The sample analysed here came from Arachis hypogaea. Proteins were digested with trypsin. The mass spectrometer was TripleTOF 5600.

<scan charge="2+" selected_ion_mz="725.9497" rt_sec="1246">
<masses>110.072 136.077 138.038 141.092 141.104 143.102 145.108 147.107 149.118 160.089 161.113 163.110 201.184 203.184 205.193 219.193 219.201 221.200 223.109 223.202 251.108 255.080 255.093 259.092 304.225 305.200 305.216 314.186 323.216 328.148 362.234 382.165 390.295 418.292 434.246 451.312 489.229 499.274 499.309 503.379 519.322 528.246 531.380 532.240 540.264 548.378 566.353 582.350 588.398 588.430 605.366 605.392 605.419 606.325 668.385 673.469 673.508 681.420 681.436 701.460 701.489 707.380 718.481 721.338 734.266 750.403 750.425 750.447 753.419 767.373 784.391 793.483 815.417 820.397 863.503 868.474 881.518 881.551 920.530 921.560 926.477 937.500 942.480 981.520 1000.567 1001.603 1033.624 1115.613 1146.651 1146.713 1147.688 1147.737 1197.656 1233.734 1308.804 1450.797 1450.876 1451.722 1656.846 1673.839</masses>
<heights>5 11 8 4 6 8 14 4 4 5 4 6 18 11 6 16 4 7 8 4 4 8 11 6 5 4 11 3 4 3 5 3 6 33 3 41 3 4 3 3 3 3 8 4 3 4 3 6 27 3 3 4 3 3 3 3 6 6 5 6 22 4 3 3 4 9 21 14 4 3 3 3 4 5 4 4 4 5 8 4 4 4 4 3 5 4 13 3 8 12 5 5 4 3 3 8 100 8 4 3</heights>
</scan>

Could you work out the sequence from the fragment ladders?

For the precursor at m/z 725.9497 in charge state 2+, the neutral mass is 1449.885 Da.

y-ion ladder, read starting at the C-terminus, from H2O plus a proton (19.018):
y1 451.312: +432.294 = K(+304.21)
y2 566.353: +115.041 = D
y4 750.425: +184.072 = maybe P + S; order not shown
y5 863.503: +113.078 = L/I
y6 920.530: +57.027 = G
y7 1033.624: +113.094 = L/I
From the last y ion up to MH+: 417.27 = L/I with the terminal +304.21

From the N-terminus, the b series, with one proton (1.007) as its origin:
b1 418.292: +417.285 = L/I with the terminal +304.21
b2 531.380: +113.088 = L/I
b3 588.398: +57.018 = G
b4 701.489: +113.091 = L/I

The steps fix (itraq8)-LLGL<184.072>DK(itraq8), where a mass stands for residues that they leave open. I and L are not distinguished.

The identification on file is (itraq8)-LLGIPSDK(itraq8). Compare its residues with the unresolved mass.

184.072 = PS (calculated 184.085)
Total: 1449.902 Da calculated, 1449.885 Da from the precursor.

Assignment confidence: 99%
Peaks accounted for: y1 (451.312), b1 (418.292), b3 (588.398), b4 (701.489), y4 (750.425), y7 (1033.624), y6 (920.530), b2 (531.380), a1 (390.295), y5 (863.503), y2 (566.353), a2 (503.379)